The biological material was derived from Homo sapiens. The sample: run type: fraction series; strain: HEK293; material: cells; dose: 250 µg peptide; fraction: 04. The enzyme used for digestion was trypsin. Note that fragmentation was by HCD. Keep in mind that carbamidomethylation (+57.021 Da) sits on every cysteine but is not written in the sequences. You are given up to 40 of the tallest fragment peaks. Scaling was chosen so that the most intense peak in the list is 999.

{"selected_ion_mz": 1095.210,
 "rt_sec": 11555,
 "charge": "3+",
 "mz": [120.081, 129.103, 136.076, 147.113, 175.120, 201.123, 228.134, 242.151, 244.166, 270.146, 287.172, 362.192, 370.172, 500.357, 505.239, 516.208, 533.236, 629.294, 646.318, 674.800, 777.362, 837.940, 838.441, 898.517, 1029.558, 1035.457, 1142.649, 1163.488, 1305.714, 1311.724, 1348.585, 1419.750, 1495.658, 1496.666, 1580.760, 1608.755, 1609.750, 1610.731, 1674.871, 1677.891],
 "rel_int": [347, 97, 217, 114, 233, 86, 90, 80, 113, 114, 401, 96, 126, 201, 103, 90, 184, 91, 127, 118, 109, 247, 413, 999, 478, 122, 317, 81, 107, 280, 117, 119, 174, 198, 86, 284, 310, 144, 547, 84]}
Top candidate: SYNFHTGLDQQGFIPGTNYLMPWDIVIR as its M+1 isotope, very likely
Modifications: none
Elemental formula: C152H220N38O42S
Bonds covered: 11 of 27
Source protein: Nonsense-mediated mRNA decay factor SMG8 (SMG8, Q8ND04)
Position in protein: 776-803
Species: Homo sapiens
Precursor neutral mass: 3282.608 Da (M+1 peak)
Residues the ladder does not order: S1-D9, Q10-G12, P15-T17, P22-D24, I25-I27
Fragment annotation: y1 at 175.120 | y4 at 500.357 | y7 at 898.517 | y8 at 1029.558 | y9 at 1142.649 | y10 at 1305.714 | y11 at 1419.750 | y14 at 1674.871 | y14++ at 837.940 | b9 at 1035.457 | b12 at 1348.585 | b12++ at 674.800 | b13 at 1495.658 | b14 at 1608.755 | a14 at 1580.760 | internal PGTN at 370.172 | internal PGTNY at 533.236 | internal PGTNYL at 646.318 | imm F at 120.081 | imm Y at 136.076 | y14++ M+1 at 838.441 | b13 M+1 at 1496.666 | b14 M+1 at 1609.750